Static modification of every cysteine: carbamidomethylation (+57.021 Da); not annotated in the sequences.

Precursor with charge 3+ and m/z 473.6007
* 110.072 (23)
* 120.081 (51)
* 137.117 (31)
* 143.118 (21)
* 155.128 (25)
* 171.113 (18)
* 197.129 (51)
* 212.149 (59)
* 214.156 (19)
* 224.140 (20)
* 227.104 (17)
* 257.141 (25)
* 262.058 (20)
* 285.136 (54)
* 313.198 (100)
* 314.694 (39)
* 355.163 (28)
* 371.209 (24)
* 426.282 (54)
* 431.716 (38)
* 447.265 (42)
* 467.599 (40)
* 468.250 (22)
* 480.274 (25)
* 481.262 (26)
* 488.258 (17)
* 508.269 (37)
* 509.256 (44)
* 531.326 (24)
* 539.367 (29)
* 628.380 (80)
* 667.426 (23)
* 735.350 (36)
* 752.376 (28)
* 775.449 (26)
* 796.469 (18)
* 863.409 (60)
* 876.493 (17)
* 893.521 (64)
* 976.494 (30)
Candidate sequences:
- QLFHPEQLITGK(+8) (prob. 0.70)
- QIFHPEQLITGK(+8) (prob. 0.30)
Interpreted peaks for the first candidate:
y3 313.198
y8 893.521
b7-17 863.409
y2 212.149
y4 426.282
internal-FH 285.136
F immonium 120.081
b4-17 509.256
y8^2 447.265
p-18^3 467.599
b7-18^2 431.716
b4-18 508.269
b6-17 735.350
y1-18 137.117
b8-17 976.494
y5 539.367
b6 752.376
internal-PEQ 355.163
y1 155.128
internal-FH-28 257.141
b3-18 371.209
y6 667.426
H immonium 110.072
internal-PEQL 468.250
b2-18 224.140
a2 214.156
y7 796.469
b8-18^2 488.258
internal-PE 227.104
y8-17 876.493

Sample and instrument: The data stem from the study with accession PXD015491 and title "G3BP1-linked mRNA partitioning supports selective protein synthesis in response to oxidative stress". In terms of species, the sample is from Homo sapiens. Sample conditions: strain: PC-3; material: cells; extract: streptavidin pull-down of APEX-biotinylated proteins; silac mix: light empty-vector APEX control and heavy APEX-G3BP1. The enzyme used for digestion was trypsin. The measurements used Orbitrap Fusion Lumos as the mass spectrometer and HCD for fragmentation.